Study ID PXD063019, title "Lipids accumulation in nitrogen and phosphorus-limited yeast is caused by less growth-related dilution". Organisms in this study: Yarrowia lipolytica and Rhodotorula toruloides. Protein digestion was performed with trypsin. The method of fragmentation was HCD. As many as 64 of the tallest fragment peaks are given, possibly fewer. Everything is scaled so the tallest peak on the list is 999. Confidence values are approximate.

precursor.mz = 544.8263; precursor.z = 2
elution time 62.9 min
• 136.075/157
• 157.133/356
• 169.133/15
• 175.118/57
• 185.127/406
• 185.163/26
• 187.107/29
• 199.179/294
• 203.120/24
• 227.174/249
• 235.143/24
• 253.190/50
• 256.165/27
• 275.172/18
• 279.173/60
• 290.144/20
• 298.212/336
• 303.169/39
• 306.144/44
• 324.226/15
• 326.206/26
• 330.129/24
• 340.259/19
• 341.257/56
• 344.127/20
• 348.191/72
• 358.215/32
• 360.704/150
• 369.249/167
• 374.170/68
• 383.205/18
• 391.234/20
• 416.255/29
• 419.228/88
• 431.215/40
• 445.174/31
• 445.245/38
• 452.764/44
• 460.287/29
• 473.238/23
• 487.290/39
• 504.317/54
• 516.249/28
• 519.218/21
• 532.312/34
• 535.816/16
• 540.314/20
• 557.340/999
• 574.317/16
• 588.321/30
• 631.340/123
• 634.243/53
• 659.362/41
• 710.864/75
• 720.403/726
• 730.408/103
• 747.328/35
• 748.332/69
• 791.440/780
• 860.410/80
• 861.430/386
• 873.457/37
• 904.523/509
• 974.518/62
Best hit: ALLAYPTLAR (very strong)
Molecular formula: C51H85N13O13
Calculated monoisotopic mass: 1087.6390 Da
Matched intensity: 75%
Cleavages seen: 7 of 9
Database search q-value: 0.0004
Residues whose order the peaks leave open: A1-L2, L8-A9
Peaks accounted for: 557.340 [y5+], 791.440 [y7+], 720.403 [y6+], 904.523 [y8+], 185.127 [b2+], 157.133 [a2+], 298.212 [b3+], 199.179 [internal-LL-CO], 227.174 [internal-LL], 369.249 [b4+], 136.075 [immonium Y], 360.704 [y6++], 730.408 [b7+], 348.191 [internal-LAY], 279.173 [y5++], 175.118 [y1+], 341.257 [a4+], 504.317 [a5+], 452.764 [y8++], 445.245 [internal-LAYP], 532.312 [b5+], 460.287 [y4+], 540.314 [y5-NH3+], 535.816 [parent-H2O++]